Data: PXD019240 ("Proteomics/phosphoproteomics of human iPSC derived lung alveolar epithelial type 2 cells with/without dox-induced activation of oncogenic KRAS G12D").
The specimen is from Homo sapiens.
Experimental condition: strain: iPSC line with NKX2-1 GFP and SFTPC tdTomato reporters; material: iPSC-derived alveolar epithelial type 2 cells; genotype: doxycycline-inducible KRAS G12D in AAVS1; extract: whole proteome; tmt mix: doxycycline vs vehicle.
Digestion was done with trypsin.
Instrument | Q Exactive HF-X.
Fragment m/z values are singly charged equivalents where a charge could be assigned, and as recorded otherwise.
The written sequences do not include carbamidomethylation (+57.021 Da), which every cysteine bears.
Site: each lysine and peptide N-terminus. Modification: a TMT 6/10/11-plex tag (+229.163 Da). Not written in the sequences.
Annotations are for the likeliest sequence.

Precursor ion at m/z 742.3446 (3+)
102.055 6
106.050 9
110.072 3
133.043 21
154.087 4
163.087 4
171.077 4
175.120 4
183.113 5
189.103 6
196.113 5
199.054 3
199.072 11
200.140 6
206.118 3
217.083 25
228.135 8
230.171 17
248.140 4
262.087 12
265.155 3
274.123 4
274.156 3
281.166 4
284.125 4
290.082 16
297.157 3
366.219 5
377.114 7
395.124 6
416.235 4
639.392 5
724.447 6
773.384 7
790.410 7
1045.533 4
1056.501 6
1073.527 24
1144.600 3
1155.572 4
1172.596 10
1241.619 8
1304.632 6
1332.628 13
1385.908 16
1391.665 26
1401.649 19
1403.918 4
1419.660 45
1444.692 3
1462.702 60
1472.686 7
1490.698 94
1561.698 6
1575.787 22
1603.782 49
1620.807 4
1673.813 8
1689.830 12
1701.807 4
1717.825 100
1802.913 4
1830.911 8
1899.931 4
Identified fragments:
  102.055 imm E
  106.050 y1
  133.043 imm C(cam)
  200.140 int(LN-CO)
  217.083 y2-H2O
  228.135 int(LN)
  230.171 tag ion
  262.087 int(CE-CO)
  274.123 int(LC)
  284.125 int(PGE)
  290.082 int(CE)
  377.114 y3-H2O
  395.124 y3
  416.235 b2
  773.384 b5-NH3
  790.410 b5
  1045.533 a8
  1056.501 b8-NH3
  1073.527 b8
  1144.600 a9
  1155.572 b9-NH3
  1172.596 b9
  1304.632 a10
  1332.628 b10
  1391.665 a11
  1401.649 b11-H2O
  1419.660 b11
  1462.702 a12
  1472.686 b12-H2O
  1490.698 b12
  1575.787 a13
  1603.782 b13
  1689.830 a14
  1717.825 b14
  1802.913 a15
  1830.911 b15
Best hit: GEMSRPGEVCSALNLCES
Assignment confidence: very high
Modifications: only the fixed ones
Theoretical neutral mass: 2224.0125 Da
Mass error: -0.3 ppm
Matched intensity: 83%
Bond coverage: 11 of 17
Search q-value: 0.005
Protein: Prosaposin (PSAP, P07602)
Position in protein: 123-140
Cleavage: one end was not made by the enzyme